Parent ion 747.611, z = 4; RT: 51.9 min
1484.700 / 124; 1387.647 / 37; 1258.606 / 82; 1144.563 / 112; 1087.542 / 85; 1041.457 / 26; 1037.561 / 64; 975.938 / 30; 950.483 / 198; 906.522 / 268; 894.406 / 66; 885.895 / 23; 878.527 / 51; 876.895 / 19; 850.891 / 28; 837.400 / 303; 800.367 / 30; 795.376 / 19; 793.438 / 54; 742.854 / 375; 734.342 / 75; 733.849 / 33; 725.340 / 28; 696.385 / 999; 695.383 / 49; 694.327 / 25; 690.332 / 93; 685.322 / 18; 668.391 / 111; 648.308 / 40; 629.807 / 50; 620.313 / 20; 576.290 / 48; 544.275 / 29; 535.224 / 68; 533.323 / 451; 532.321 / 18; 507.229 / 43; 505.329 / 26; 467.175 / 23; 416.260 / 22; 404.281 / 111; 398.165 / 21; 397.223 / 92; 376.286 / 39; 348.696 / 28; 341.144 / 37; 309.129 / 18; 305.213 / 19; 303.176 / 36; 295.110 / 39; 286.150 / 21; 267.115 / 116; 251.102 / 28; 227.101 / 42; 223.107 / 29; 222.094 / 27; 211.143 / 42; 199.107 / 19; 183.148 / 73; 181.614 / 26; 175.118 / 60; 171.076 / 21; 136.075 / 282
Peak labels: 175.118 y1; 303.176 y2; 416.260 y3; 576.290 y4; 690.332 y5; 837.400 y6; 950.483 y7; 1087.542 y8; 544.275 y8(2+); 1144.563 y9; 1258.606 y10; 629.807 y10(2+); 1387.647 y11; 694.327 y11(2+); 1484.700 y12; 742.854 y12(2+); 800.367 y13(2+); 850.891 y14(2+); 894.406 y15(2+); 975.938 y16(2+); 1041.457 y17(2+); 404.281 b1; 533.323 b2; 696.385 b3; 793.438 b4; 906.522 b5; 1037.561 b6; 286.150 y2-17; 685.322 y11-18(2+); 733.849 y12-18(2+); 734.342 y12-17(2+); 885.895 y15-17(2+); 376.286 a1; 505.329 a2; 668.391 a3; 878.527 a5; 183.148 PI-28 internal; 199.107 PE-28 internal; 211.143 PI internal; 223.107 YS-28 internal; 227.101 PE internal; 251.102 YS internal; 267.115 MY-28 internal; 295.110 MY internal; 309.129 NGH internal; 341.144 PEN internal; 398.165 PENG internal; 467.175 YSTD internal; 535.224 PENGH internal; 648.308 PENGHI internal; 136.075 immonium Y; 305.213 whole tag
Top hit: (tmtpro)-VEYPIMYSTDPENGHIFNC(cam)IQR
Est. probability: 99%
PTMs: a TMTpro tag on the N-terminus and carbamidomethylation on C19; Intensity explained: 93%; Backbone bonds with an ion: 21 of 21; From protein: Glutathione S-transferase 3, mitochondrial (MGST3, O14880); Organism: Homo sapiens; Neutral mass: 2986.415 Da

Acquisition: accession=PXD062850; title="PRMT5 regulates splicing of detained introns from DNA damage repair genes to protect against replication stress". Biological source: Homo sapiens. Sample details: material: Merkel cell carcinoma cells. Digestion: trypsin. Instrument: Orbitrap Eclipse, HCD.